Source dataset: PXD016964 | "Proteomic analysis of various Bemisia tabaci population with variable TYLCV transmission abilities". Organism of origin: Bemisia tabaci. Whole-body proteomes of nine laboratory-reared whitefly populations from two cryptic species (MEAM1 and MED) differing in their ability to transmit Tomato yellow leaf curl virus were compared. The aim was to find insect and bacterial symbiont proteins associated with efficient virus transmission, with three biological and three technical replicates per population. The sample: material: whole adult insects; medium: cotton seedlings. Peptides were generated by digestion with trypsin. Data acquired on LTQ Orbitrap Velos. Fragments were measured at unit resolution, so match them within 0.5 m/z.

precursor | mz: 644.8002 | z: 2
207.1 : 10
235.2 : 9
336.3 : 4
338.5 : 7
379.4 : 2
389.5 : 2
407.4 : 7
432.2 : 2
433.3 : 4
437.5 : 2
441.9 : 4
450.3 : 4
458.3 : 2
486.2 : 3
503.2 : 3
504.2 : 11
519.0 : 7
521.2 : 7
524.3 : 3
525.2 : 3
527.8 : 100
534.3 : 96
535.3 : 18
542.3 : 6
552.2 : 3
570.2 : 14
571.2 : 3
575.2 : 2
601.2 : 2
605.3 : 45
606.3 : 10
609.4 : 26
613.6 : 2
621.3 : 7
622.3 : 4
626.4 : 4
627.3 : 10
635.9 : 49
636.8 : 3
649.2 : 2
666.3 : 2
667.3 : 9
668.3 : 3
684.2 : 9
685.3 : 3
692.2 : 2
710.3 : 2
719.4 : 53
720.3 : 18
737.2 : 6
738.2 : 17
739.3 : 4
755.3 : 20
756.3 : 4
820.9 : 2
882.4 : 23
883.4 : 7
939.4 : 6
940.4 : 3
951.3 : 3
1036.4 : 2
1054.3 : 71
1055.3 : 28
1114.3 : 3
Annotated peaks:
534.3 y4
605.3 y5
719.4 y6
882.4 y7
441.9 y7++
939.4 y8
1054.3 y9
527.8 y9++
609.4 y10++
235.2 b2
570.2 b5
684.2 b6
755.3 b7
951.3 b9
552.2 b5-H2O
666.3 b6-H2O
667.3 b6-NH3
737.2 b7-H2O
738.2 b7-NH3
207.1 a2
542.3 a5
635.9 parent-H2O++
535.3 y4 isotope
571.2 b5 isotope
606.3 y5 isotope
668.3 b6-NH3 isotope
685.3 b6 isotope
720.3 y6 isotope
739.3 b7-NH3 isotope
756.3 b7 isotope
883.4 y7 isotope
940.4 y8 isotope
1055.3 y9 isotope
Putative peptide: AYN(deam)GYNAPVYR (very high, 98%)
Mods: deamidation on N3; Calculated monoisotopic mass: 1287.5884 Da; Precursor error: -2.0 ppm; Share of listed intensity explained: 85%; Cleavages seen: 8 of 10; Measured neutral mass: 1287.586 Da